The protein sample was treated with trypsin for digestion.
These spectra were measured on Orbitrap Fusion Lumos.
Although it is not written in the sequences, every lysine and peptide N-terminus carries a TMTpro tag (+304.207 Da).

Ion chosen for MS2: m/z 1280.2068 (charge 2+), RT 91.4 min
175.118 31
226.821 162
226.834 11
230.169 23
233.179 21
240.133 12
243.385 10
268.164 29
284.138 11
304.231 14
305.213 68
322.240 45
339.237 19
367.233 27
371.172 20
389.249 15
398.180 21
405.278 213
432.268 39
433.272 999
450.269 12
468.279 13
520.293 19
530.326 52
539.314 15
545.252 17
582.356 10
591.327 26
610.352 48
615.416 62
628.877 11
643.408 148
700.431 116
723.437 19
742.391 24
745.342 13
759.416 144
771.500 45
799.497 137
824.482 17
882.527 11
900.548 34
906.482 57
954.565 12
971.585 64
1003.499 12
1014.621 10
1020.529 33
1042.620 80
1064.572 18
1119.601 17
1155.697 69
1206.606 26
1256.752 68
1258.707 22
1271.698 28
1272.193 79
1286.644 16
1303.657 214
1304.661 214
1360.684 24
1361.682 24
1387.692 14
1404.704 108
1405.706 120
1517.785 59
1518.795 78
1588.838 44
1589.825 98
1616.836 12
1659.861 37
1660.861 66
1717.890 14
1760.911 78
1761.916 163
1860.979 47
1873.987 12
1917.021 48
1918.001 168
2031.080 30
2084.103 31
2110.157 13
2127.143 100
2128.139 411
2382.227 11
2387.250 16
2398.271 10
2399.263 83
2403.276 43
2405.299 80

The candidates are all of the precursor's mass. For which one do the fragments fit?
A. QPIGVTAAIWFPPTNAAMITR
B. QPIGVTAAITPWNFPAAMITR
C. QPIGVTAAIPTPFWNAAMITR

Choice B, QPIGVTAAITPWNFPAAMITR. Matched b and y ions per candidate: 20 for A, 26 for B and 21 for C.

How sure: high, 99%
Matched peaks:
y1+: 175.118
internal-PAA: 240.133
internal-PIG: 268.164
internal-PW: 284.138
whole tag: 305.213
internal-PIGV: 367.233
internal-PAAM: 371.172
y3+: 389.249
internal-PWN: 398.180
a1+: 405.278
b1+: 433.272
internal-PIGVT: 468.279
y4+: 520.293
b2+: 530.326
internal-PIGVTA: 539.314
internal-PWNF: 545.252
y5+: 591.327
a3+: 615.416
b3+: 643.408
b4+: 700.431
y7-NH3+: 742.391
y7+: 759.416
a5+: 771.500
b5+: 799.497
b6-H2O+: 882.527
b6+: 900.548
y8+: 906.482
b7-NH3+: 954.565
b7+: 971.585
y9-NH3+: 1003.499
a8+: 1014.621
y9+: 1020.529
b8+: 1042.620
b9+: 1155.697
y10+: 1206.606
b10+: 1256.752
precursor-NH3++: 1271.698
precursor-NH3++ isotope: 1272.193
y11-NH3+: 1286.644
y11+: 1303.657
y11+ isotope: 1304.661
y12-NH3+: 1387.692
y12+: 1404.704
y12+ isotope: 1405.706
y13+: 1517.785
y13+ isotope: 1518.795
y14+: 1588.838
y15+: 1659.861
y15+ isotope: 1660.861
y16+: 1760.911
y16+ isotope: 1761.916
y18+: 1917.021
y20+: 2127.143